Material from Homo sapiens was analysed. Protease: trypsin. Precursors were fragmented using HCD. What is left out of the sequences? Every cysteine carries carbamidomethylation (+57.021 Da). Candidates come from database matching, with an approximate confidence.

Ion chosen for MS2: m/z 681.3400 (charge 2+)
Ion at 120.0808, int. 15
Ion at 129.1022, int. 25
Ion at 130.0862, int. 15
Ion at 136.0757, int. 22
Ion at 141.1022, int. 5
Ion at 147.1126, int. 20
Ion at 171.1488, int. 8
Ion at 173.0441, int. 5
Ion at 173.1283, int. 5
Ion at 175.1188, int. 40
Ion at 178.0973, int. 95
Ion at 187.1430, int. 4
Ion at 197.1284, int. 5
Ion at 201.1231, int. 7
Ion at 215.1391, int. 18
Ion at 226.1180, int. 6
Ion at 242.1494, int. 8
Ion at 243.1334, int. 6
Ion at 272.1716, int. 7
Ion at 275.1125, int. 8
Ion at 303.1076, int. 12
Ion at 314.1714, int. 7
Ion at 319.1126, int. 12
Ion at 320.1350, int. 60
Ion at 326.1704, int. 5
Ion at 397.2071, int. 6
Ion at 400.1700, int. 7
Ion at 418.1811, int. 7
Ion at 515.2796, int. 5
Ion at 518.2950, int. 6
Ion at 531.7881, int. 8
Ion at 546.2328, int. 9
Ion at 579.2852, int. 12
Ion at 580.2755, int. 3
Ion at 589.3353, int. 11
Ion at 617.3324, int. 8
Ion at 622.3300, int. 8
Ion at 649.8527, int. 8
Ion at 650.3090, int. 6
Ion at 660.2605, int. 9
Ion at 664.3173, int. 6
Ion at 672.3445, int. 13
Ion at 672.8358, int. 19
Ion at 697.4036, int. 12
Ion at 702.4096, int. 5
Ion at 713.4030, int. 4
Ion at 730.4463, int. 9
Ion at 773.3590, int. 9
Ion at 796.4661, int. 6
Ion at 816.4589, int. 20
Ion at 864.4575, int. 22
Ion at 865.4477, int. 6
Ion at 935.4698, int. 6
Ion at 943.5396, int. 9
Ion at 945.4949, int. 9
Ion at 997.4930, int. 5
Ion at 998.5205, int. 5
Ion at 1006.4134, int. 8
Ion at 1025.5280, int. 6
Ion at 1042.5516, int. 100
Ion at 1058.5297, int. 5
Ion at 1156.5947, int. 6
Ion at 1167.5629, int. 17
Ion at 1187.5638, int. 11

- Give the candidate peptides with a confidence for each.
  (+42.01)-YNPENLATLER
Assignment confidence: high

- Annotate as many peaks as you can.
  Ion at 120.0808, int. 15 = ?
Ion at 129.1022, int. 25 = ?
Ion at 130.0862, int. 15 = ?
Ion at 136.0757, int. 22 = immonium Y
Ion at 141.1022, int. 5 = ?
Ion at 147.1126, int. 20 = ?
Ion at 171.1488, int. 8 = ?
Ion at 173.0441, int. 5 = ?
Ion at 173.1283, int. 5 = ?
Ion at 175.1188, int. 40 = y1
Ion at 178.0973, int. 95 = ?
Ion at 187.1430, int. 4 = ?
Ion at 197.1284, int. 5 = ?
Ion at 201.1231, int. 7 = ?
Ion at 215.1391, int. 18 = ?
Ion at 226.1180, int. 6 = ?
Ion at 242.1494, int. 8 = ?
Ion at 243.1334, int. 6 = ?
Ion at 272.1716, int. 7 = ?
Ion at 275.1125, int. 8 = ?
Ion at 303.1076, int. 12 = ?
Ion at 314.1714, int. 7 = ?
Ion at 319.1126, int. 12 = ?
Ion at 320.1350, int. 60 = ?
Ion at 326.1704, int. 5 = ?
Ion at 397.2071, int. 6 = ?
Ion at 400.1700, int. 7 = ?
Ion at 418.1811, int. 7 = ?
Ion at 515.2796, int. 5 = ?
Ion at 518.2950, int. 6 = y4
Ion at 531.7881, int. 8 = ?
Ion at 546.2328, int. 9 = ?
Ion at 579.2852, int. 12 = ?
Ion at 580.2755, int. 3 = ?
Ion at 589.3353, int. 11 = y5
Ion at 617.3324, int. 8 = ?
Ion at 622.3300, int. 8 = ?
Ion at 649.8527, int. 8 = ?
Ion at 650.3090, int. 6 = ?
Ion at 660.2605, int. 9 = b5
Ion at 664.3173, int. 6 = ?
Ion at 672.3445, int. 13 = precursor-H2O++
Ion at 672.8358, int. 19 = precursor-NH3++
Ion at 697.4036, int. 12 = ?
Ion at 702.4096, int. 5 = y6
Ion at 713.4030, int. 4 = ?
Ion at 730.4463, int. 9 = ?
Ion at 773.3590, int. 9 = b6
Ion at 796.4661, int. 6 = ?
Ion at 816.4589, int. 20 = y7
Ion at 864.4575, int. 22 = ?
Ion at 865.4477, int. 6 = ?
Ion at 935.4698, int. 6 = ?
Ion at 943.5396, int. 9 = ?
Ion at 945.4949, int. 9 = y8
Ion at 997.4930, int. 5 = ?
Ion at 998.5205, int. 5 = ?
Ion at 1006.4134, int. 8 = ?
Ion at 1025.5280, int. 6 = y9-NH3
Ion at 1042.5516, int. 100 = y9
Ion at 1058.5297, int. 5 = b9
Ion at 1156.5947, int. 6 = y10
Ion at 1167.5629, int. 17 = ?
Ion at 1187.5638, int. 11 = b10

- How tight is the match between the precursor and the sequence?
  Taking 681.3384 as the calculated m/z, the error equals +2.3 ppm.

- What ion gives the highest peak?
  That's y9 at m/z 1042.5516, in other words the last 9 residues (PENLATLER), charge 1+.

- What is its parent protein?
  Eukaryotic translation initiation factor 3 subunit K (EIF3K, Q9UBQ5), residues 21 to 31.